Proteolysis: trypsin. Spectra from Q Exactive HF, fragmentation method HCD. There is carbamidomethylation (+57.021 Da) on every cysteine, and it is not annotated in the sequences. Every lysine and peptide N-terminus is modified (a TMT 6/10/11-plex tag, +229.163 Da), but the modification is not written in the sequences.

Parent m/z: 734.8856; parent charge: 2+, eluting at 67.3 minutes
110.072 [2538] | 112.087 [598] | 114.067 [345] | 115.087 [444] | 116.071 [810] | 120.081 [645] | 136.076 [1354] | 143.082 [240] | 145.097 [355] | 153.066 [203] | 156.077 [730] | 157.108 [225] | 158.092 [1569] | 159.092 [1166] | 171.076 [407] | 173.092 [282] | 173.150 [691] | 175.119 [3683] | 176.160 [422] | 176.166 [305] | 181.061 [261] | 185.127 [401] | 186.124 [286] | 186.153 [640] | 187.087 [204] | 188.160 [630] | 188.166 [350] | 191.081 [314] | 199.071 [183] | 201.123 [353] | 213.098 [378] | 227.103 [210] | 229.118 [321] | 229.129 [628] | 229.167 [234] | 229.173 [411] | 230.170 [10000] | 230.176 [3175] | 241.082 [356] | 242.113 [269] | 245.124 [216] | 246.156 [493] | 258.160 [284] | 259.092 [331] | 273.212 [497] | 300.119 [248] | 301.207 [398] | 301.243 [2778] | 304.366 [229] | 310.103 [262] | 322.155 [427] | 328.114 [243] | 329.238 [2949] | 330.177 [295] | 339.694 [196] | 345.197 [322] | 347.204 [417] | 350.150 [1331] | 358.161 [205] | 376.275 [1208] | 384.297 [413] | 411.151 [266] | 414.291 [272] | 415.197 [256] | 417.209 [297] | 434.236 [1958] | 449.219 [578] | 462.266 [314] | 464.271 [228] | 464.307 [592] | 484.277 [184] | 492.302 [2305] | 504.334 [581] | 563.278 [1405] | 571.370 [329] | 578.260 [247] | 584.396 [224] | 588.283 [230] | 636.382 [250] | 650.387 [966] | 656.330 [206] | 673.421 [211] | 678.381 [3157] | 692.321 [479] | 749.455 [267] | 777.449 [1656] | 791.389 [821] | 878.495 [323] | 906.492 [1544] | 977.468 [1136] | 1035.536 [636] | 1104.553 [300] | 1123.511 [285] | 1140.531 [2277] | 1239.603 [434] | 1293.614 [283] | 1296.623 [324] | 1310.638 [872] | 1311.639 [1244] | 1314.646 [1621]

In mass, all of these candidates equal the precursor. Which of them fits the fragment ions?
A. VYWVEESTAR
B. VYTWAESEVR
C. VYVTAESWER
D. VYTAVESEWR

Final answer: A, VYWVEESTAR. Series b and y, matched ions: 15 for A, 5 for B, 5 for C and 5 for D.

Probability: 99%
Assigned peaks:
ion	m/z
intact tag	230.170
y1	175.119
b3	678.381
b1	329.238
a1	301.243
b2	492.302
y9	1140.531
y4	434.236
b4	777.449
y1-NH3	158.092
b5	906.492
y5	563.278
imm(Y)	136.076
YW internal	350.150
imm(W)	159.092
y8	977.468
a3	650.387
y7	791.389
b6	1035.536
y2-NH3	229.129
imm(R-NH3)	112.087
a2	464.307
YWV internal	449.219
y2	246.156
y6	692.321
YW-CO internal	322.155
y3	347.204
EE-H2O internal	241.082
TA-CO internal	145.097
VE-CO internal	201.123
EE internal	259.092
a5	878.495
VE internal	229.118
b7-H2O	1104.553
y4-NH3	417.209
y3-NH3	330.177
y9-NH3	1123.511
TA internal	173.092
a4	749.455
WVE internal	415.197
YWVE internal	578.260
y1-H2O	157.108
VEE internal	358.161